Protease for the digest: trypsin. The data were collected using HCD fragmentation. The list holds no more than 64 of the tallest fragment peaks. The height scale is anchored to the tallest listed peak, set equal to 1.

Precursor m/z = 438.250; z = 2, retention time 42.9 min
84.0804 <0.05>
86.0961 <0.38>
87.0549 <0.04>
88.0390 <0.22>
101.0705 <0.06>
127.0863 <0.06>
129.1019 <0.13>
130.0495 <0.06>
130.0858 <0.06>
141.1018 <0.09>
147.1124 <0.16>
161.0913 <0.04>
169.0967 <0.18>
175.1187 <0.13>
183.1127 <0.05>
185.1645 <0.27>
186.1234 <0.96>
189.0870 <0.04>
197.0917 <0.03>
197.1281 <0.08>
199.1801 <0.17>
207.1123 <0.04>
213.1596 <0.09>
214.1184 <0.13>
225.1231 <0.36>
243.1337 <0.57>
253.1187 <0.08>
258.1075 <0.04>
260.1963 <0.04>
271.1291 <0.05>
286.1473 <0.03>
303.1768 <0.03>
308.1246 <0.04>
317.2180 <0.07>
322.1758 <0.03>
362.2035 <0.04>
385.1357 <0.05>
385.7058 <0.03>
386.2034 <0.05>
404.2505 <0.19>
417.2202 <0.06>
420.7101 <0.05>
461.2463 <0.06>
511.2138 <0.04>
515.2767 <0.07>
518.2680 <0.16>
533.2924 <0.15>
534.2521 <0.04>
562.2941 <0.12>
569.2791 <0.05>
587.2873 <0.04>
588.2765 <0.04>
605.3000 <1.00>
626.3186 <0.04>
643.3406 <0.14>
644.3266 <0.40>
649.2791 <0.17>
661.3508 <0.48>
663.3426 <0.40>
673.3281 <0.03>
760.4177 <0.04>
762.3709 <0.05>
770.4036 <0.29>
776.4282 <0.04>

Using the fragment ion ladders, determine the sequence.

From precursor m/z 438.250 and charge 2+, the neutral mass comes to 874.485 Da.

y series | from C-terminus | start H2O + H+ (19.018):
y1 175.1187: +156.1009 = R
y(n) 461.2463: +286.1276 = a gap, left open
y(n) 562.2941: +101.0478 = T
y(n) 663.3426: +101.0485 = T
y(n) 776.4282: +113.0856 = L/I
Subtracting the last y ion from MH+: 99.06 = V

Sequence with mass gaps: VLTT<286.1276>R. Leu and Ile weigh the same, so both are written L.

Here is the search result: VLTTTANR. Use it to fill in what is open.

The gap of 286.1276 is TAN, calculated 286.128.
The peptide's calculated mass is 874.487 Da.

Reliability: almost certain, 99%
Peak annotations:
- 175.1187: y1
- 461.2463: y4
- 562.2941: y5
- 663.3426: y6
- 776.4282: y7
- 213.1596: b2
- 185.1645: a2
- 86.0961: immonium L/I
- 87.0549: immonium N
Further peaks fit a co-eluting peptide: NVQESGIK, 2+, precursor 437.73. Ions: y1 147.1124, b2 214.1184, y2 260.1963, y3 317.2180, y4 404.2505, y5 533.2924, y6 661.3508, y7 760.4177